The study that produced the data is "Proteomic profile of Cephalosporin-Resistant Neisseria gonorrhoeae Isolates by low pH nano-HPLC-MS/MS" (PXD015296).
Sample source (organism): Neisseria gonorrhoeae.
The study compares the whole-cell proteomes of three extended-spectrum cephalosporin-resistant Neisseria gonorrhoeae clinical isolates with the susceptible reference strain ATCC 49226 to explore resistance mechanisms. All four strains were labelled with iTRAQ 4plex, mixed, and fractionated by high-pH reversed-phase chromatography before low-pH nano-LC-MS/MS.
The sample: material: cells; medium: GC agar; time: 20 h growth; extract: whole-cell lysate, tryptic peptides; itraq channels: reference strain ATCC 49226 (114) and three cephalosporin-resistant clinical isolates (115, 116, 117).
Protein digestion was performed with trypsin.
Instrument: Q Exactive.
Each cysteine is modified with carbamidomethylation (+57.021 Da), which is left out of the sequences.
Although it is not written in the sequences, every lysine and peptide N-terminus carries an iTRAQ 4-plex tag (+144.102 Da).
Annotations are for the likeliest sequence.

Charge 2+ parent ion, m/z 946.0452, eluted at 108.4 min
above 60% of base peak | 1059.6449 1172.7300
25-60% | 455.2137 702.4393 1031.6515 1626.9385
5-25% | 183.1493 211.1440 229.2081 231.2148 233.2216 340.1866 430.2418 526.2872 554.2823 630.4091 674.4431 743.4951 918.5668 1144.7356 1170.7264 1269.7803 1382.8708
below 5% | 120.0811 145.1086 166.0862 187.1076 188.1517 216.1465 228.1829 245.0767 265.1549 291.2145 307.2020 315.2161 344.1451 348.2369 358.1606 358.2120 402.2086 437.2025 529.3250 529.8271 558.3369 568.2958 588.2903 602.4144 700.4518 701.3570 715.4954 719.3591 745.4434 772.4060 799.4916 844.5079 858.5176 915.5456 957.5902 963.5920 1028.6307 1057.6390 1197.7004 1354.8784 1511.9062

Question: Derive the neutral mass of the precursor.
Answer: It comes to 1890.076 Da, via (m/z − 1.00728) × 2.

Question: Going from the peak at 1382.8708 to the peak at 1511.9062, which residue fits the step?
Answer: The gap amounts to 129.0354; the matching residue is glutamate (E) at residue mass 129.0426.

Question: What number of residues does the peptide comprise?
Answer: 14 residues long.

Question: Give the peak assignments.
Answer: 120.0811 (immonium F), 145.1086 (intact tag), 166.0862 (y1), 183.1493 (LP-CO internal), 188.1517 (a1), 211.1440 (LP internal), 216.1465 (b1), 245.0767 (ED internal), 265.1549 (y2), 315.2161 (b2), 340.1866 (PIE internal), 344.1451 (EDV internal), 358.1606 (IED internal), 358.2120 (PFL internal), 430.2418 (b3), 455.2137 (PIED internal), 554.2823 (PIEDV internal), 630.4091 (KPFL internal), 674.4431 (a4), 701.3570 (y6-H2O), 702.4393 (b4), 719.3591 (y6), 799.4916 (b5), 1031.6515 (a7), 1059.6449 (b7), 1144.7356 (a8), 1172.7300 (b8), 1269.7803 (b9), 1354.8784 (a10), 1382.8708 (b10), 1511.9062 (b11), 1626.9385 (b12)

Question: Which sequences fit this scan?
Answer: AVDKPFLLPIEDVF - secure